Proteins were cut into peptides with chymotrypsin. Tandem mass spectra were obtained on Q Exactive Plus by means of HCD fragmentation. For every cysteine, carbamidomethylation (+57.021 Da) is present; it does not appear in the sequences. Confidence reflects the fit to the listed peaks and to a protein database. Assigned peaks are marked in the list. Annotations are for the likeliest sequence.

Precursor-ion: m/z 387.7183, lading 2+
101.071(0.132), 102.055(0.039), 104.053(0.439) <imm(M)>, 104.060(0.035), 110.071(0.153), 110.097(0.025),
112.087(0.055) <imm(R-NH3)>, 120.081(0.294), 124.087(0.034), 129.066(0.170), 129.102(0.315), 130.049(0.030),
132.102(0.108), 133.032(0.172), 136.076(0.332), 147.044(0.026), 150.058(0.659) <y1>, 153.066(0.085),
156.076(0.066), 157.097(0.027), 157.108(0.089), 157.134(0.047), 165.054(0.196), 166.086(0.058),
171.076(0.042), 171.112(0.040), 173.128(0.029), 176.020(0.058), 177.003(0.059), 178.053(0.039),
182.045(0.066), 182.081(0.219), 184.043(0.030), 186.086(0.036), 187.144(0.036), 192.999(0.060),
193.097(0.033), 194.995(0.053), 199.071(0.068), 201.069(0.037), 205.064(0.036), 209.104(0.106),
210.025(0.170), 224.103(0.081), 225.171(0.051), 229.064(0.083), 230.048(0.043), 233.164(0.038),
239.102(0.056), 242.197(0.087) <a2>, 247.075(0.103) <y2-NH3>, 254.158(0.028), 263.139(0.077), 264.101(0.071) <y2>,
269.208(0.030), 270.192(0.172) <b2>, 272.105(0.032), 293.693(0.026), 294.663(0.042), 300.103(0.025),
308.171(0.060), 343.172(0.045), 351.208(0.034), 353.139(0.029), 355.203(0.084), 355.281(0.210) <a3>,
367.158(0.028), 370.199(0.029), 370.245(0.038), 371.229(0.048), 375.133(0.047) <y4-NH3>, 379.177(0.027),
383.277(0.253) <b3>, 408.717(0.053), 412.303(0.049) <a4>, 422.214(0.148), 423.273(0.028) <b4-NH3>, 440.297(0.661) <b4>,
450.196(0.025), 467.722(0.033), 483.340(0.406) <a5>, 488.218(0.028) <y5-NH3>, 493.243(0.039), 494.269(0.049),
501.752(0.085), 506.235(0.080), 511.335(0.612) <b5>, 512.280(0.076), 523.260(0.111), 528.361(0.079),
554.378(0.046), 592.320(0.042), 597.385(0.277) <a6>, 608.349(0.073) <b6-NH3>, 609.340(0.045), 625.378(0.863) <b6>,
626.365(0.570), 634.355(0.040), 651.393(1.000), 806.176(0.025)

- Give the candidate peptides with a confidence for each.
  RIIGANM
Posterior probability: 0.99

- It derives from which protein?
  Unconventional myosin-Va (MYO5A, Q9Y4I1), residues 233 to 239.

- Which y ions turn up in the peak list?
  y1 and y2.

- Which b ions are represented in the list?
  b2, b3, b4, b5 and b6.